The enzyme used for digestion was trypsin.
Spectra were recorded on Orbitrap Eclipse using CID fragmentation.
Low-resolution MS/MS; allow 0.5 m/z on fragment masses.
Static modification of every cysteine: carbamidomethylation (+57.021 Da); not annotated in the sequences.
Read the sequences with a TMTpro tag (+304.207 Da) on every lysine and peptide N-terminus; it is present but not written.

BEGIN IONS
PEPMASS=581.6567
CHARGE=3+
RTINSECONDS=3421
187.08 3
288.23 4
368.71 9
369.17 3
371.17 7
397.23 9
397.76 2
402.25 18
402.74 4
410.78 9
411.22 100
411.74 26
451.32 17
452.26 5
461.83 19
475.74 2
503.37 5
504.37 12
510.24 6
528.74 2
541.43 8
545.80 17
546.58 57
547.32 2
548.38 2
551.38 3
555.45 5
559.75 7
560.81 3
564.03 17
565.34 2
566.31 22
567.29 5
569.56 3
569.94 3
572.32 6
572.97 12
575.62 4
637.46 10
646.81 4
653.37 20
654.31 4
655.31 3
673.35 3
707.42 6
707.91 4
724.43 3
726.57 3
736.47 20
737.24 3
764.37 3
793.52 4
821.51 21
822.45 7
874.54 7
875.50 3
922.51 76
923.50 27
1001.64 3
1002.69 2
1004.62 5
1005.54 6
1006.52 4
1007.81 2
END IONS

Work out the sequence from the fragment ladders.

Neutral mass 1741.948 Da (precursor m/z 581.6567, 3+).

y ladder from the C-terminus, baseline water + proton = 19.018:
y1 451.32: +432.30 = K(+304.21)
y2 566.31: +114.99 = D
y3 653.37: +87.06 = S
y4 724.43: +71.06 = A
y5 821.51: +97.08 = P
What remains between the final y ion and the whole peptide (MH+)? 921.45 = residues left unassigned

b ladder as read from the N-terminus, with a proton (1.007) as the base:
b? 637.46: +636.45 = residues left unassigned
b? 736.47: +99.01 = V
b? 793.52: +57.05 = G
b? 922.51: +128.99 = E

The steps fix <636.45>VGEPASDK, where a mass stands for residues that they leave open.

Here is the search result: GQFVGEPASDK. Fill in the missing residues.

636.45: (tmtpro)-GQF, 636.356 by calculation
The peptide's calculated mass is 1741.950 Da.

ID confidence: almost certain
Fragment annotation: {"b4^2": 368.71, "b5^2": 397.23, "y5-18^2": 402.25, "y5^2": 411.22, "y1": 451.32, "y1 13C": 452.26, "b6^2": 461.83, "y6^2": 475.74, "y7^2": 504.37, "b7^2": 510.24, "b8^2": 545.80, "y2-18": 548.38, "y2": 566.31, "y2 13C": 567.29, "b3": 637.46, "b10^2": 646.81, "y3": 653.37, "y3 13C": 654.31, "y4-17": 707.42, "y4": 724.43, "b4": 736.47, "b5": 793.52, "y5": 821.51, "y5 13C": 822.45, "b6": 922.51, "b6 13C": 923.50}